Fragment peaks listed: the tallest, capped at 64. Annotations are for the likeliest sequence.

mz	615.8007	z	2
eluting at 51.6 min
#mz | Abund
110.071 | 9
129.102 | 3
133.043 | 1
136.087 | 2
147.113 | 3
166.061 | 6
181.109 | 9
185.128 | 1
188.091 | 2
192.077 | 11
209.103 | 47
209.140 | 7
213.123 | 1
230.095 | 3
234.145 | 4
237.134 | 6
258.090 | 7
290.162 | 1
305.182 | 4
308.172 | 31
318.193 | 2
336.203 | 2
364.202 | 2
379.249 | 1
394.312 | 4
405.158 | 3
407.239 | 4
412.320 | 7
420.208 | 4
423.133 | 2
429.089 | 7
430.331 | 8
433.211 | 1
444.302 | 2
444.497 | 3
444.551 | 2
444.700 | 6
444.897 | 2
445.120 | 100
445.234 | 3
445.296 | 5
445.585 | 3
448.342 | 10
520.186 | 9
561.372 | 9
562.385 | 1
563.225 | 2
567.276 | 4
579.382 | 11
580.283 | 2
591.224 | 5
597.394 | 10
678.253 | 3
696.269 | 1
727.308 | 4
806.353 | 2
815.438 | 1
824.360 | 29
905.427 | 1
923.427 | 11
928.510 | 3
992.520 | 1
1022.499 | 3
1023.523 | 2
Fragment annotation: {"147.11": "y1 +K", "234.15": "y2 +S", "305.18": "y3 +A", "420.21": "y4 +D", "567.28": "y5 +F", "727.31": "y6 +C[+57.0215]", "824.36": "y7 +P", "923.43": "y8 +V", "1022.50": "y9 +V", "580.28": "y10++ +H", "209.10": "b2 +AH", "308.17": "b3 +V", "407.24": "b4 +V", "129.10": "y1-H2O", "806.35": "y7-H2O", "290.16": "b3-H2O", "181.11": "a2", "336.20": "int HVV", "405.16": "int PC[+57.0215]F", "423.13": "int C[+57.0215]FD", "520.19": "int PC[+57.0215]FD", "591.22": "int PC[+57.0215]FDA", "678.25": "int PC[+57.0215]FDAS", "110.07": "immonium H", "133.04": "immonium C(cam)"}
Putative peptide: AHVVPC[+57.0215]FDASK
Chance of being right: 0.99
Chemical formula: C54H83N15O16S | Precursor mass error: +0.4 ppm | Cleavages seen: 10 of 10 | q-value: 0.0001 | Protein: Filamin-A (FLNA, P21333) | Residues: 1152-1162 | Taxon: Homo sapiens

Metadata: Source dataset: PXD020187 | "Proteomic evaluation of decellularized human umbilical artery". Origin (species): Homo sapiens. Recorded for this sample: material: umbilical artery; treatment: native (not decellularized). Cleaved with trypsin. MS/MS on LTQ, fragmentation by HCD.